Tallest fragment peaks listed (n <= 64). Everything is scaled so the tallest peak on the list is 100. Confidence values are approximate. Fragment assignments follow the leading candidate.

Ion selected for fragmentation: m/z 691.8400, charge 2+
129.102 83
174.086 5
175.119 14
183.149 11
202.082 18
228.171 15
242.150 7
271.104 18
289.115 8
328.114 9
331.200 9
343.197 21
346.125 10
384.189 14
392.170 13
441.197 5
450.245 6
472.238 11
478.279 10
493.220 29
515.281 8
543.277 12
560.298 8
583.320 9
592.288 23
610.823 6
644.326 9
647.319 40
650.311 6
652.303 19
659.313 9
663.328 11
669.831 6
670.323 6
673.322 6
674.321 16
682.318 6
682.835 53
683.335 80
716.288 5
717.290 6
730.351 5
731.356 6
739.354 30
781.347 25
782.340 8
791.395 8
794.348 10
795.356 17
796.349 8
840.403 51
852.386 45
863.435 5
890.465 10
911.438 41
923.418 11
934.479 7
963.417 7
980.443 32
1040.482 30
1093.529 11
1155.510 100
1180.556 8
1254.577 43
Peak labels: 175.12 is y(1) +R; 392.17 is y(3) +GC[Carbamidomethyl]; 493.22 is y(4) +T; 592.29 is y(5) +V; 739.35 is y(6) +F; 840.40 is y(7) +T; 911.44 is y(8) +A; 1040.48 is y(9) +E; 1155.51 is y(10) +D; 1254.58 is y(11) +V; 228.17 is b(2) +KV; 343.20 is b(3) +D; 472.24 is b(4) +E; 543.28 is b(5) +A; 644.33 is b(6) +T; 791.40 is b(7) +F; 890.47 is b(8) +V; 515.28 is a(5); 682.84 is p-18^2+; 683.34 is p-18^2+ isotope
Likeliest peptide: KVDEATFVTGC[Carbamidomethyl]R
Match probability: 0.99
Modified residues: carbamidomethylation on C11
Mass error: -0.4 ppm
Share of listed intensity explained: 51%
Order not fixed by the main ion series: G10-C11

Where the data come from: Sample details: run type: standard. Fragmentation was carried out by HCD. The peptides are synthetic standards.